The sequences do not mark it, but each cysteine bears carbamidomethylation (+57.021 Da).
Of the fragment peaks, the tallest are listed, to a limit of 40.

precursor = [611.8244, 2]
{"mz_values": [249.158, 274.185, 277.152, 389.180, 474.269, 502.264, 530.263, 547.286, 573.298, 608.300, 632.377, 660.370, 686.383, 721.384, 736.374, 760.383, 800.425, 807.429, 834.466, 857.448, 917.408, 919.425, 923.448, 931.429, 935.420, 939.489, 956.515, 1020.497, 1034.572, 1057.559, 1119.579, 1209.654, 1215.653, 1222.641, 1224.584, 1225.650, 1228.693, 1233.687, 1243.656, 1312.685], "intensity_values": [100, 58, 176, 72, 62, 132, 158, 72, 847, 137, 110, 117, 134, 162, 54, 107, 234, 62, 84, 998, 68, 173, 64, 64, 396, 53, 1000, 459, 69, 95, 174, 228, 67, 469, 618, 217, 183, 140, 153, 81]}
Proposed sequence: unassigned

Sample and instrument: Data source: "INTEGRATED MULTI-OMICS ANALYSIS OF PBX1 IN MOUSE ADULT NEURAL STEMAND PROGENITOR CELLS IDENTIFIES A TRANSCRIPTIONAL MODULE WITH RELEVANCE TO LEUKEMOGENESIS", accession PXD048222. In terms of species, the sample is from Mus musculus. Cleavage enzyme: trypsin. The measurements were made on timsTOF Pro 2. Peaks come from MaxQuant's processed lists, in which most multiply charged fragments are given as 1+.